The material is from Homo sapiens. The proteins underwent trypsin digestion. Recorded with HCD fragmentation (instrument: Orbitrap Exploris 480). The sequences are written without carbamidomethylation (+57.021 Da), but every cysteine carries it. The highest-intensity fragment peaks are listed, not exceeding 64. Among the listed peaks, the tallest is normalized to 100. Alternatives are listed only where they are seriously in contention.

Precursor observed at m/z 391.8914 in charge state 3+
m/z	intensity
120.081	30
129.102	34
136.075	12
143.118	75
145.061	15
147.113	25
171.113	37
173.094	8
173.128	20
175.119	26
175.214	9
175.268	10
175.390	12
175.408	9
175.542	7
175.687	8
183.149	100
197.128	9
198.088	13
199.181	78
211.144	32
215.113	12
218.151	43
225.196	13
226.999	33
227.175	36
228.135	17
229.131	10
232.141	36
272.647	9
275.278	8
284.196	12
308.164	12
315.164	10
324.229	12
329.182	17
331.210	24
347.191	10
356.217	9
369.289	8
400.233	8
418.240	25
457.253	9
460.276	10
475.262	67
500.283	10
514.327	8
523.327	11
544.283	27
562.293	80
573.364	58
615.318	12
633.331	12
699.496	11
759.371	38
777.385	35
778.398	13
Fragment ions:
ion	m/z
LG-CO internal	143.12
GS internal	145.06
LG internal	171.11
y1	175.12
a2	199.18
y2-NH3	215.11
b2	227.18
GLG internal	228.14
y5-H2O²⁺	229.13
y2	232.14
y6-H2O²⁺	272.65
b3	284.20
y7-H2O²⁺	308.16
GLGS internal	315.16
LGSA internal	329.18
y3	331.21
y4-H2O	400.23
y4	418.24
y5-H2O	457.25
y5	475.26
b6-H2O	523.33
y6-H2O	544.28
y6	562.29
y7-H2O	615.32
y7	633.33
y9-H2O	759.37
y9	777.39
Possible sequences:
  LLGLGSASGSVGR [99%]
PTMs: none
Formula: C49H88N16O17
Monoisotopic mass: 1172.6513 Da
Precursor error: +0.9 ppm
Explained intensity: 56%
Bond coverage: 10 of 12
Precursor neutral mass: 1172.652 Da
Residues whose order the peaks leave open: G5-S6